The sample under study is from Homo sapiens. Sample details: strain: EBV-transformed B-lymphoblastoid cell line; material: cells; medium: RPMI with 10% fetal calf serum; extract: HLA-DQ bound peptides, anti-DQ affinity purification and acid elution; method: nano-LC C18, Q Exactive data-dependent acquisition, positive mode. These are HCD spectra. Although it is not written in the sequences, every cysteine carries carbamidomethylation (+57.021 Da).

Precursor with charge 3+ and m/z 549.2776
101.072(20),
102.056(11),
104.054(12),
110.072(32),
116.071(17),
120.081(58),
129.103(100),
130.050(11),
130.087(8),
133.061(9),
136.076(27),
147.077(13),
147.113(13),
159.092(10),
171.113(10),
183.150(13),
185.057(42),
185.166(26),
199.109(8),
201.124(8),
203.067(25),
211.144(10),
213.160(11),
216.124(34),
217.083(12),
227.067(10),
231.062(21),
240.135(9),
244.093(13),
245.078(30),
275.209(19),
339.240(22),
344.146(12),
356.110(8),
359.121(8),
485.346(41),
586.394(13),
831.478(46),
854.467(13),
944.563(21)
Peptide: DDQDEVLGGMTPLKK (0.99)
Mods: none
Elemental formula: C69H116N18O26S
Precursor error: +4.9 ppm
Share of listed intensity explained: 48%
Bonds covered: 8 of 14
Taxon: Homo sapiens
Fragment matches: 101.072 -> Imm-Q; 102.056 -> Imm-E; 104.054 -> Imm-M; 129.103 -> y1-H2O; 130.087 -> y1-NH3; 147.113 -> y1; 203.067 -> a2; 231.062 -> b2; 275.209 -> y2; 339.240 -> internal PLK; 344.146 -> internal DEV; 359.121 -> b3; 485.346 -> y4; 586.394 -> y5; 831.478 -> y8; 944.563 -> y9